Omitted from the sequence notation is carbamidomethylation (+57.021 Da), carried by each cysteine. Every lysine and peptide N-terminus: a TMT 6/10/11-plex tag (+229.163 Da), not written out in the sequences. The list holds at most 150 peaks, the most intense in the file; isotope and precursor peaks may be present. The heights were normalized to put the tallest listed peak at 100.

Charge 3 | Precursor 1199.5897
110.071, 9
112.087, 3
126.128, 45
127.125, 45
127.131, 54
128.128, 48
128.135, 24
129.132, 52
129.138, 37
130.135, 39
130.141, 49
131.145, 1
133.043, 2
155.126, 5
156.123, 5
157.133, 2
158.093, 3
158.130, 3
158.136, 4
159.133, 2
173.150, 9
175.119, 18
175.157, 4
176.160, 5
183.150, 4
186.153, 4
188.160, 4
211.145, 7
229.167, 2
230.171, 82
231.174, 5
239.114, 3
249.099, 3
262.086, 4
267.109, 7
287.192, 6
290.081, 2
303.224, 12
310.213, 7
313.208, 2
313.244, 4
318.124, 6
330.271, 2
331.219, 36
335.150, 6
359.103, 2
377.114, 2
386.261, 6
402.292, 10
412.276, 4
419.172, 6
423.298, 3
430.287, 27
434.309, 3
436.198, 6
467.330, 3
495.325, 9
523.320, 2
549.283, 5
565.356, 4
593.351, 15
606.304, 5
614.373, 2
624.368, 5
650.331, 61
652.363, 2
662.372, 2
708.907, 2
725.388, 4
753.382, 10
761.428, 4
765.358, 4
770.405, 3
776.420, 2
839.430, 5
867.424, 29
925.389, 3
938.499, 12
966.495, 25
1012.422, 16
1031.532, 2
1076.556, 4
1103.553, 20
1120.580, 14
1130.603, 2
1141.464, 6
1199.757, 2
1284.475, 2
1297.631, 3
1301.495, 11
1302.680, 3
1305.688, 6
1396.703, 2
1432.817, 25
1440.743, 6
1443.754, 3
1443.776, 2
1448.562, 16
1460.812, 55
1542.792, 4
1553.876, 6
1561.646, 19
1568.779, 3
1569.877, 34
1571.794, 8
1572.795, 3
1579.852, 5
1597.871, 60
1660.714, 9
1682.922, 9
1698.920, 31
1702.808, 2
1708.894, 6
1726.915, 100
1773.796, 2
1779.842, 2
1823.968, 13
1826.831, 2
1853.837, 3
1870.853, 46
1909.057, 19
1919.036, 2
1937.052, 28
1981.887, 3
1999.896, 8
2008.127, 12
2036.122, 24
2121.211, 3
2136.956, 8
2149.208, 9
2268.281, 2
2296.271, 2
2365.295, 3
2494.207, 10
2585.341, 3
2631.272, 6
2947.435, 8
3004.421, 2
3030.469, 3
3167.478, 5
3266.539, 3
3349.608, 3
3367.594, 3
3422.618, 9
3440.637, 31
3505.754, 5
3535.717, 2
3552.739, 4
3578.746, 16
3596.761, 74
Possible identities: {"TVYCNVHKHEPLVLFCESCDTLTCR": 0.99}
Modifications: only the fixed ones | Elemental formula: C149[13C]8H248N40[15N]2O46S4 | Calculated mass: 3595.7450 Da | Error: +0.6 ppm | Bonds covered: 24 of 24 | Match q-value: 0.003 | Source protein: Transcription intermediary factor 1-beta (TRIM28, Q13263) | Protein positions: 206-230 | Taxon: Homo sapiens | Residues whose order the peaks leave open: none
Peaks accounted for: 175.119 y1+, 335.150 y2+, 436.198 y3+, 549.283 y4+, 650.331 y5+, 765.358 y6+, 925.389 y7+, 1012.422 y8+, 1141.464 y9+, 1301.495 y10+, 1448.562 y11+, 1561.646 y12+, 1660.714 y13+, 1773.796 y14+, 1870.853 y15+, 1999.896 y16+, 2136.956 y17+, 2494.207 y18+, 2631.272 y19+, 3004.421 y22+, 3167.478 y23+, 3266.539 y24+, 331.219 b1+, 430.287 b2+, 593.351 b3+, 753.382 b4+, 867.424 b5+, 966.495 b6+, 1103.553 b7+, 1460.812 b8+, 1597.871 b9+, 1726.915 b10+, 1823.968 b11+, 1937.052 b12+, 2036.122 b13+, 2149.208 b14+, 2296.271 b15+, 2585.341 b17+, 2947.435 b20+, 158.093 y1-NH3+, 318.124 y2-NH3+, 419.172 y3-NH3+, 1284.475 y10-NH3+, 1853.837 y15-NH3+, 1981.887 y16-H2O+, 412.276 b2-H2O+, 1443.776 b8-NH3+, 1579.852 b9-H2O+, 1708.894 b10-H2O+, 1919.036 b12-H2O+, 3030.469 b21-H2O+, 1702.808 b24-H2O++, 303.224 a1+, 402.292 a2+, 565.356 a3+, 725.388 a4+, 839.430 a5+, 938.499 a6+, 1432.817 a8+, 1569.877 a9+, 1698.920 a10+, 1909.057 a12+, 2008.127 a13+, 2121.211 a14+, 2268.281 a15+, 3596.761 p+, 183.150 PL-CO internal, 211.145 PL internal, 239.114 HE-CO internal, 249.099 HE-H2O internal, 262.086 TC internal, 267.109 HE internal, 290.081 CE internal, 310.213 PLV internal, 359.103 CES-H2O internal, 377.114 CES internal, 423.298 PLVL internal, 467.330 HK-CO internal, 495.325 HK internal, 624.368 KHE internal, 761.428 HKHE internal, 110.071 H immonium, 112.087 R-NH3 immonium, 133.043 C(cam) immonium, 230.171 whole tag, 126.128 tag reporter, 127.125 tag reporter, 127.131 tag reporter, 128.128 tag reporter, 128.135 tag reporter, 129.132 tag reporter, 129.138 tag reporter, 130.135 tag reporter, 130.141 tag reporter, 131.145 tag reporter, 231.174 whole tag iso1

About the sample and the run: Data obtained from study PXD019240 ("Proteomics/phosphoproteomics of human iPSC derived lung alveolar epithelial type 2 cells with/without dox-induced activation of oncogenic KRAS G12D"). The sample is from Homo sapiens. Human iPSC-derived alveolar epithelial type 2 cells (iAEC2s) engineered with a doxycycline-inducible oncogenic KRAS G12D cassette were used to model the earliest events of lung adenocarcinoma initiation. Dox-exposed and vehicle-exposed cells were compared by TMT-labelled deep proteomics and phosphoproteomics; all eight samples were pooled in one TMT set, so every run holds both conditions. Sample details: strain: iPSC line with NKX2-1 GFP and SFTPC tdTomato reporters; material: iPSC-derived alveolar epithelial type 2 cells; genotype: doxycycline-inducible KRAS G12D in AAVS1; extract: whole proteome; tmt mix: doxycycline vs vehicle. Proteins were digested with trypsin. Acquisition was done on Q Exactive HF-X. Processing: isotope clusters collapsed and converted to charge 1; other peaks left as measured.